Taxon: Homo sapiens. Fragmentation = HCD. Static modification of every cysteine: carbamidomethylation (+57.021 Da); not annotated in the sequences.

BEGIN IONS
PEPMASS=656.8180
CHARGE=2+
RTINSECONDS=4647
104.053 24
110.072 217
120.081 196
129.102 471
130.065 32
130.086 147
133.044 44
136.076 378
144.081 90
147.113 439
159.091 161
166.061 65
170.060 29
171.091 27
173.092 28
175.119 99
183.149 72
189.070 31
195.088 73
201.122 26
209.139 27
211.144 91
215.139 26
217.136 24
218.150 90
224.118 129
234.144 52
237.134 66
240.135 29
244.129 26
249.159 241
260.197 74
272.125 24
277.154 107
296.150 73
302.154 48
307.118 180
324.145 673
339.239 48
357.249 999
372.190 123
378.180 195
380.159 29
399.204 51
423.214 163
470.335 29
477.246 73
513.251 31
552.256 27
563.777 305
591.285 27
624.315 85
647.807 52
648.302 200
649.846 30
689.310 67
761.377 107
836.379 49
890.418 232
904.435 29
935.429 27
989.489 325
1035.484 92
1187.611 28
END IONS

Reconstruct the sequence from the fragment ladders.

The neutral mass calculated from the precursor m/z 656.8180 and charge 2+ is 1311.621 Da.

y ladder from the C-terminus, baseline water + proton = 19.018:
y1 147.113: +128.095 = K
y2 218.150: +71.037 = A
y3 378.180: +160.030 = C(+57.02)
y4 477.246: +99.066 = V
y5 624.315: +147.069 = F
y6 761.377: +137.062 = H
y7 890.418: +129.041 = E
y8 989.489: +99.071 = V
From the last y ion to the intact peptide (MH+): 323.14 = a gap that fits H + W (order open)

Take a proton (1.007) as the start and read the b series from the N-terminus:
b2 324.145: +323.138 = a gap that fits H + W (order open)
b3 423.214: +99.069 = V
b4 552.256: +129.042 = E
b5 689.310: +137.054 = H
b6 836.379: +147.069 = F

Result: <gap 323.138>VEHFVCAK, incomplete where a mass is shown.

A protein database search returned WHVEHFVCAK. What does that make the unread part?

The gap of 323.138 is WH, calculated 323.138.
Whole peptide: calculated 1311.618 Da, measured 1311.621.

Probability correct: 0.99
Fragment assignments:
324.145	b2
129.102	y1-H2O
147.113	y1
989.489	y8
563.777	y9 2+
890.418	y7
110.072	imm. H
648.302	precursor-NH3 2+
120.081	imm. F
378.180	y3
423.214	b3
159.091	imm. W
130.086	y1-NH3
761.377	y6
218.150	y2
624.315	y5
296.150	a2
477.246	y4
689.310	b5
237.134	internal HV
647.807	precursor-H2O 2+
836.379	b6
133.044	imm. C(cam)
209.139	internal HV-CO
552.256	b4
201.122	y2-NH3